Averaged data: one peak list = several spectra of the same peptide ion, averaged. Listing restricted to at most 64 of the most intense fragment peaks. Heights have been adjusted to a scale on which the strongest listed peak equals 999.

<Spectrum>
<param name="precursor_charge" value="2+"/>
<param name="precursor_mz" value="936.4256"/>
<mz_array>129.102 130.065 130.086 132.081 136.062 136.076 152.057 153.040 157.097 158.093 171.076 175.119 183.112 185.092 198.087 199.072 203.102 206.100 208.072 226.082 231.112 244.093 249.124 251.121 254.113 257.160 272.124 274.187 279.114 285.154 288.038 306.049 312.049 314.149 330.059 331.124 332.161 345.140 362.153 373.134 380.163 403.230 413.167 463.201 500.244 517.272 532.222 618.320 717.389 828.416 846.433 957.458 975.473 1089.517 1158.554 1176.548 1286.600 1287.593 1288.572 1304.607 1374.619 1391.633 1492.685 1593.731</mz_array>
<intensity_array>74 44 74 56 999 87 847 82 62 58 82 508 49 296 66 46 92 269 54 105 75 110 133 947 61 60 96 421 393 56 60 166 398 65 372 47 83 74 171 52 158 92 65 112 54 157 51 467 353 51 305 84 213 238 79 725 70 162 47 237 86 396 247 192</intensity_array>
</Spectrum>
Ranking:
1. MFTTSQSNEEVTNEVR | very strong, 99%
Modifications: none
Formula: C76H122N22O31S
Monoisotopic mass: 1870.8367 Da
Explained intensity: 63%
Bonds covered: 14 of 15
Residues whose order the peaks leave open: M1-F2
Ions assigned:
  175.119 y1
  274.187 y2
  403.230 y3
  517.272 y4
  618.320 y5
  717.389 y6
  846.433 y7
  975.473 y8
  1089.517 y9
  1176.548 y10
  1304.607 y11
  1391.633 y12
  1492.685 y13
  1593.731 y14
  279.114 b2
  380.163 b3
  158.093 y1-NH3
  257.160 y2-NH3
  500.244 y4-NH3
  828.416 y7-H2O
  957.458 y8-H2O
  1286.600 y11-H2O
  1374.619 y12-NH3
  362.153 b3-H2O
  463.201 b4-H2O
  251.121 a2
  185.092 int TT-H2O
  203.102 int TT
  226.082 int NE-H2O
  231.112 int FT-H2O
  244.093 int NE
  249.124 int FT
  331.124 int SNE
  345.140 int TNE
  373.134 int NEE

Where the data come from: The biological material was derived from Escherichia coli. Precursors were fragmented using HCD.